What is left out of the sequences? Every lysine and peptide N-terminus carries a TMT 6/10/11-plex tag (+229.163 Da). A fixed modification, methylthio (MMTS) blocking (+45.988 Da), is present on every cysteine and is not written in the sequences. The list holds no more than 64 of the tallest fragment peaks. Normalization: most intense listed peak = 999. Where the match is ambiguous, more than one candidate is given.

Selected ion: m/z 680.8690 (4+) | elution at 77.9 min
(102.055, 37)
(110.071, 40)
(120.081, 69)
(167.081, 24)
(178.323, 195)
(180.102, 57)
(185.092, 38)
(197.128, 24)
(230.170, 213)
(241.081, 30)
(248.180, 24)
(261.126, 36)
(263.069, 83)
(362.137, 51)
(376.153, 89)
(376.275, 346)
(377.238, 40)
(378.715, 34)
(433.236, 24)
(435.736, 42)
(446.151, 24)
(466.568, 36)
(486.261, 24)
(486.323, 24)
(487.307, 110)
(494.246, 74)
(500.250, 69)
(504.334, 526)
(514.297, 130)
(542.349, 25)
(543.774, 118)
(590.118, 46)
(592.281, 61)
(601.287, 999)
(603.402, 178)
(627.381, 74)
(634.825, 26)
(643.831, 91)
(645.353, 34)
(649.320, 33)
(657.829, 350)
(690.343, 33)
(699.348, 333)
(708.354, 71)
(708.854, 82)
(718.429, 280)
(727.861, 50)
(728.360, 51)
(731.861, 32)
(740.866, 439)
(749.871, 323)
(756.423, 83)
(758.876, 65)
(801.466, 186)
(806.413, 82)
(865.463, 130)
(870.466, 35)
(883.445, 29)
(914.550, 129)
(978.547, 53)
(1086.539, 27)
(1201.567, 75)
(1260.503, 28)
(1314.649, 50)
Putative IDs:
* FHIENTDDLTTLIIM(ox)DVQK [99%]
Intensity explained: 80%
Bond coverage: 17 of 18
Source protein: Titin (Ttn, A2ASS6)
Location: 35167-35185
Observed mass: 2719.447 Da
Residues the ladder does not order: none
Labelled peaks: 102.06 Imm-E, 110.07 Imm-H, 120.08 Imm-F, 230.17 intact tag, 261.13 internal IM(ox), 263.07 internal M(ox)D, 362.14 internal M(ox)DV, 376.15 internal IM(ox)D, 376.28 y1, 377.24 b1, 378.72 b4^2, 433.24 y5^2, 435.74 b5^2, 446.15 internal NTDD, 486.26 b6^2, 486.32 y2-18, 487.31 y2-17, 504.33 y2, 514.30 b2, 543.77 b7^2, 592.28 b8-18^2, 601.29 b8^2, 603.40 y3, 627.38 b3, 649.32 b9-17^2, 657.83 b9^2, 699.35 b10-18^2, 708.35 b10^2, 708.85 b10^2+i, 718.43 y4, 749.87 b11-18^2, 756.42 b4, 758.88 b11^2, 801.47 y5-64, 806.41 b12-18^2, 865.46 y5, 870.47 b5, 914.55 y6-64, 978.55 y6, 1086.54 b7, 1201.57 b8, 1314.65 b9

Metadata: Source species: Mus musculus. Conditions of this sample: strain: C57BL/6J; material: quadriceps muscle; extract: TiO2 phosphopeptide enrichment (acetyl-lysine flow-through); sex: female; mixed groups: young, aged, aged + Corylin, pooled reference. Digestion protease: trypsin. Instrument | Orbitrap Fusion Lumos.